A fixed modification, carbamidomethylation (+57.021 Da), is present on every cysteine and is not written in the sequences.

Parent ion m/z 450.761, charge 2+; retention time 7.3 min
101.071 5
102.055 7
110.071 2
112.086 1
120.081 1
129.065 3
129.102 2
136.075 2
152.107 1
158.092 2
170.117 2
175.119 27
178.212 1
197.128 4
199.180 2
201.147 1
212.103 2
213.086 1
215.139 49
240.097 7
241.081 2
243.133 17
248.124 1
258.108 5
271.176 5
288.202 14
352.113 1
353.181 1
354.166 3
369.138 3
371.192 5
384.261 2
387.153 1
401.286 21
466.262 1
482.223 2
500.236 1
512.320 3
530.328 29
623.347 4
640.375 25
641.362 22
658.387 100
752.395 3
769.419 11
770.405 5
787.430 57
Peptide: LEQELLR [50%] or LEQEIIR [50%]
Leucine and isoleucine cannot be told apart here.
What each peak is (first sequence):
y1 175.119
y2 288.202
y3 401.286
y4 530.328
y5 658.387
y6 787.430
b2 243.133
b3 371.192
b4 500.236
y1-NH3 158.092
y2-NH3 271.176
y3-NH3 384.261
y4-H2O 512.320
y5-H2O 640.375
y5-NH3 641.362
y6-H2O 769.419
y6-NH3 770.405
b3-H2O 353.181
b3-NH3 354.166
b4-H2O 482.223
a2 215.139
int(EQ-H2O) 240.097
int(EQ) 258.108
int(EQE-H2O) 369.138
int(EQE) 387.153
Q immonium 101.071
E immonium 102.055
R-NH3 immonium 112.086

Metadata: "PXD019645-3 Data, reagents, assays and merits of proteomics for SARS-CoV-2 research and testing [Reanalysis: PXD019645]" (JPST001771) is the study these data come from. Conditions of this sample: material: cells. Cleaved with trypsin. Source instrument: Orbitrap Fusion Lumos.